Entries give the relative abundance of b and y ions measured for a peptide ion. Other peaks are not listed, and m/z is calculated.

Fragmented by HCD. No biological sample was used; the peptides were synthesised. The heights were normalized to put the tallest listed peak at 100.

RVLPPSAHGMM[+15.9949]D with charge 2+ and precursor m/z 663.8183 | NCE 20
281.08,13 [y2]
369.26,100 [b3]
412.12,12 [y3]
458.26,12 [b9²⁺]
469.14,21 [y4]
523.78,20 [b10²⁺]
597.30,72 [b11²⁺]
606.20,23 [y5]
650.40,10 [b6]
721.44,26 [b7]
858.49,49 [b8]
958.38,94 [y9]
1046.56,9 [b10]
1071.46,16 [y10]

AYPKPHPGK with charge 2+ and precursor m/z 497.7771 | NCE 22
147.11,1 [y1]
235.11,15 [b2]
301.19,19 [y3]
380.73,100 [y7²⁺]
424.72,1 [b8²⁺]
460.26,4 [b4]
462.26,4 [y8²⁺]
535.30,9 [y5]
663.39,2 [y6]
694.37,15 [b6]
760.45,37 [y7]

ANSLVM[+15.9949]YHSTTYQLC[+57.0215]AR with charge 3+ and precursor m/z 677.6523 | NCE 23
186.09,24 [b2]
273.12,17 [b3]
406.19,6 [y3]
519.27,17 [y4]
700.32,7 [y11²⁺]
773.84,34 [y12²⁺]
810.39,8 [y6]
823.38,100 [y13²⁺]
879.92,25 [y14²⁺]
923.43,78 [y15²⁺]
980.46,6 [y16²⁺]